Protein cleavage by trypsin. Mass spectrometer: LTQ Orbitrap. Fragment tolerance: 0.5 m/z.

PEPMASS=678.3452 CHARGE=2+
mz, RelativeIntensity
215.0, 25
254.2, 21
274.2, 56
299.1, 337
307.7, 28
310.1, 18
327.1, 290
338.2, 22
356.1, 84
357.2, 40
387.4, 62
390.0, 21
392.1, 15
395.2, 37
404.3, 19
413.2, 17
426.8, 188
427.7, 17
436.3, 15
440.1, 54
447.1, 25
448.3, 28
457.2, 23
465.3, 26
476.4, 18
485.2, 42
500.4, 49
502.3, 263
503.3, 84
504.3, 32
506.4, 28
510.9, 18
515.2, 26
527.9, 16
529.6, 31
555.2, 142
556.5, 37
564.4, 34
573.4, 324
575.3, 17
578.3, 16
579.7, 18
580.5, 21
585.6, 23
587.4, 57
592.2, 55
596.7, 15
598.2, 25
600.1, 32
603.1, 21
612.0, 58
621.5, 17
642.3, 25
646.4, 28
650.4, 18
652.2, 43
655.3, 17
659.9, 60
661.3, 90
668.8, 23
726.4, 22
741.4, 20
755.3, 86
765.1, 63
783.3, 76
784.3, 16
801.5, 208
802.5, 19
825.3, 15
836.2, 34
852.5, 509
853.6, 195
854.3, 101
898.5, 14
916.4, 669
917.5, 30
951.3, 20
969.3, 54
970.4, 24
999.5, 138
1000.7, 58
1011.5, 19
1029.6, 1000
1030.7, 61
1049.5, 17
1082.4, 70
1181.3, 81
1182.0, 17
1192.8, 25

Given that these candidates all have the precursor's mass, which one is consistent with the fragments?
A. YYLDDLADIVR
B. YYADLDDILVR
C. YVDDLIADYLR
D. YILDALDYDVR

Best fit: A

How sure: firm
Peak labels: 274.2 is y2+ | 299.1 is a2+ | 327.1 is b2+ | 440.1 is b3+ | 502.3 is y4+ | 503.3 is y4+ isotope | 555.2 is b4+ | 573.4 is y5+ | 652.2 is b5-H2O+ | 755.3 is a6+ | 801.5 is y7+ | 802.5 is y7+ isotope | 854.3 is b7+ | 916.4 is y8+ | 917.5 is y8+ isotope | 951.3 is b8-H2O+ | 969.3 is b8+ | 970.4 is b8+ isotope | 1029.6 is y9+ | 1030.7 is y9+ isotope | 1082.4 is b9+ | 1181.3 is b10+